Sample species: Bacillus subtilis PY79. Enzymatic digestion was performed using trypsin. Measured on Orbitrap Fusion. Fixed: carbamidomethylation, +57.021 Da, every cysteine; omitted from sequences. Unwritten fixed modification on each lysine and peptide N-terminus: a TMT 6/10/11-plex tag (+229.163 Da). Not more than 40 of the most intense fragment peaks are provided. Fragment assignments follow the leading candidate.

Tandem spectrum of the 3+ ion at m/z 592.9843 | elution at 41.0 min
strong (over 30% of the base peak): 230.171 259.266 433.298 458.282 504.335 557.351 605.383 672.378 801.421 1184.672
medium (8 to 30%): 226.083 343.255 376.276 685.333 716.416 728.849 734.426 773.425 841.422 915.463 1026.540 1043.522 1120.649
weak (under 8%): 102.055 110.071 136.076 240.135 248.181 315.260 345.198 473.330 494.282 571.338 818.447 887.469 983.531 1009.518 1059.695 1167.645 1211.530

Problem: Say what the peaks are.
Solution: [(376.276, "y1"), (433.298, "y2"), (504.335, "y3"), (605.383, "y4"), (734.426, "y5"), (343.255, "b1"), (458.282, "b2"), (557.351, "b3"), (672.378, "b4"), (801.421, "b5"), (915.463, "b6"), (1043.522, "b7"), (716.416, "y5-18"), (315.260, "a1"), (773.425, "a5"), (887.469, "a6"), (102.055, "Imm-E"), (230.171, "tag ion")]

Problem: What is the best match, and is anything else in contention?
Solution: IDVDENQETAGK, probability 0.99

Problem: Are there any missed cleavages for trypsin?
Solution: None were missed.